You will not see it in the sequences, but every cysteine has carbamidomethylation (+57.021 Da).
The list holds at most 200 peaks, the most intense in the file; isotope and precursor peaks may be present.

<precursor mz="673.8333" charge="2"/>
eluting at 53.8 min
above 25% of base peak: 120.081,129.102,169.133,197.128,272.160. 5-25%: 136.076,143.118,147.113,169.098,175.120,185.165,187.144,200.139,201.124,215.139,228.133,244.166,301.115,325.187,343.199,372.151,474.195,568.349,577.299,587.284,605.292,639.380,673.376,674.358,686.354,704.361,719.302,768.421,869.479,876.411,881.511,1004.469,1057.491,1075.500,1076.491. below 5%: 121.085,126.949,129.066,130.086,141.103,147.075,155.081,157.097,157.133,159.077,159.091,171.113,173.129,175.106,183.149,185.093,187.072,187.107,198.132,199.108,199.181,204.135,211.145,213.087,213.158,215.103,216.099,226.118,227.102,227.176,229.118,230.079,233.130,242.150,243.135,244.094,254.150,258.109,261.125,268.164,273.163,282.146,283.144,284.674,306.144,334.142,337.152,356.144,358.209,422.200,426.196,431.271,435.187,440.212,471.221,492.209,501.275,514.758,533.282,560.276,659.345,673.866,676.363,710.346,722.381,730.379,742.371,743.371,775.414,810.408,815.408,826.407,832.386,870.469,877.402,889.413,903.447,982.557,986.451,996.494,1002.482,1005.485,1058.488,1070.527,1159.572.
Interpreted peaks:
| m/z | ion |
|---|---|
| 175.106 | y2 |
| 272.160 | y3 |
| 343.199 | y4 |
| 742.371 | y8 |
| 159.077 | b2 |
| 306.144 | b3 |
| 435.187 | b4 |
| 492.209 | b5 |
| 605.292 | b6 |
| 704.361 | b7 |
| 876.411 | b9 |
| 1004.469 | b10 |
| 1075.500 | b11 |
| 157.097 | y2-H2O |
| 254.150 | y3-H2O |
| 325.187 | y4-H2O |
| 474.195 | b5-H2O |
| 587.284 | b6-H2O |
| 686.354 | b7-H2O |
| 743.371 | b8-H2O |
| 986.451 | b10-H2O |
| 1057.491 | b11-H2O |
| 577.299 | a6 |
| 676.363 | a7 |
| 268.164 | int. APV |
| 301.115 | int. GDQ |
| 334.142 | int. GFE |
| 372.151 | int. GDQA |
| 120.081 | imm F |
| 121.085 | imm F iso1 |
| 273.163 | y3 iso1 |
| 1058.488 | b11-H2O iso1 |
Likeliest peptide: TGFEGLVGDQAPVG
How sure: confident
Modifications: none
Chemical formula: C59H91N15O21
Calculated mass: 1345.6514 Da
Precursor mass error: +0.5 ppm
Bonds covered: 10 of 13
Stretches of unproven order: T1-G2, G8-D9, V13-G14

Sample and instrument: Proteolytic enzyme: trypsin. Peptide fragmentation: HCD.